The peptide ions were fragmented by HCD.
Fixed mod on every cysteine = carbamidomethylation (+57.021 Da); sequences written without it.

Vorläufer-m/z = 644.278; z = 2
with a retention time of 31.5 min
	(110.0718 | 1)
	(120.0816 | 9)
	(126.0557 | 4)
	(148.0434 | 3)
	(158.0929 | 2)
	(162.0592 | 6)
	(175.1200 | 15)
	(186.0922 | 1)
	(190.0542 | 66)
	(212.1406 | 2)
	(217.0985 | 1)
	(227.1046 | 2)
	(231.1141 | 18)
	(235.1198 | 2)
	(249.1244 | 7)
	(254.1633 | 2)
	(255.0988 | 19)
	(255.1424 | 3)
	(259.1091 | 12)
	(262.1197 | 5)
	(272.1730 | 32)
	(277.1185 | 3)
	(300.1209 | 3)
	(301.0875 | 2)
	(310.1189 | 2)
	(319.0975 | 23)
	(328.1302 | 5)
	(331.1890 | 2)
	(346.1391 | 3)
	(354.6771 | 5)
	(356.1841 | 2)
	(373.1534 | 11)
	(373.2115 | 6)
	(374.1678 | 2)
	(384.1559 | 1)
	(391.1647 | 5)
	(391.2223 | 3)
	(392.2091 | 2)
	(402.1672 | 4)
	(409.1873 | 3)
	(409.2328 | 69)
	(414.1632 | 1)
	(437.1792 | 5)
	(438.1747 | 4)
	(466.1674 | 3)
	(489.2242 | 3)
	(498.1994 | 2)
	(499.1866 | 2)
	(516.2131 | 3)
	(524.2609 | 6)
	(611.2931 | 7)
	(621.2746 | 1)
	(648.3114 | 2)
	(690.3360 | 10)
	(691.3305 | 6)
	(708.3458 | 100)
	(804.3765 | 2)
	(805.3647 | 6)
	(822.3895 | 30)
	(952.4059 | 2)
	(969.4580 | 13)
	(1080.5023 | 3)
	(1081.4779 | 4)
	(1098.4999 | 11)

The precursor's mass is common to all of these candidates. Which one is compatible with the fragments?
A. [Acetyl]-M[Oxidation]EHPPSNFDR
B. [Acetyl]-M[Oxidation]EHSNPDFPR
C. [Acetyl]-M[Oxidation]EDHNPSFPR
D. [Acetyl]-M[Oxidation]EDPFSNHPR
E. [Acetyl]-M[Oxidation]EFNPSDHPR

[Acetyl]-M[Oxidation]EFNPSDHPR, labeled E. Matching b and y ions: 5 for A, 6 for B, 6 for C, 7 for D and 13 for E.

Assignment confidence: confident, 99%
Fragment matches:
| m/z | ion |
|---|---|
| 175.12 | y(1)+ |
| 272.17 | y(2)+ |
| 409.23 | y(3)+ |
| 524.26 | y(4)+ |
| 611.29 | y(5)+ |
| 708.35 | y(6)+ |
| 354.68 | y(6)++ |
| 822.39 | y(7)+ |
| 969.46 | y(8)+ |
| 1098.50 | y(9)+ |
| 190.05 | b(1)+ |
| 319.10 | b(2)+ |
| 466.17 | b(3)+ |
| 158.09 | y(1)-NH3+ |
| 254.16 | y(2)-H2O+ |
| 391.22 | y(3)-H2O+ |
| 392.21 | y(3)-NH3+ |
| 690.34 | y(6)-H2O+ |
| 804.38 | y(7)-H2O+ |
| 805.36 | y(7)-NH3+ |
| 1081.48 | y(9)-NH3+ |
| 255.10 | b(2)-CH4SO+ |
| 301.09 | b(2)-H2O+ |
| 402.17 | b(3)-CH4SO+ |
| 516.21 | b(4)-CH4SO+ |
| 162.06 | a(1)+ |
| 438.17 | a(3)+ |
| 235.12 | int HP |
| 249.12 | int EF-CO |
| 259.11 | int EF-H2O |
| 262.12 | int FN |
| 277.12 | int EF |
| 300.12 | int PSD |
| 373.15 | int EFN-H2O |
| 391.16 | int EFN |
| 414.16 | int NPSD |
| 437.18 | int PSDH |
| 110.07 | imm. H |
| 120.08 | imm. F |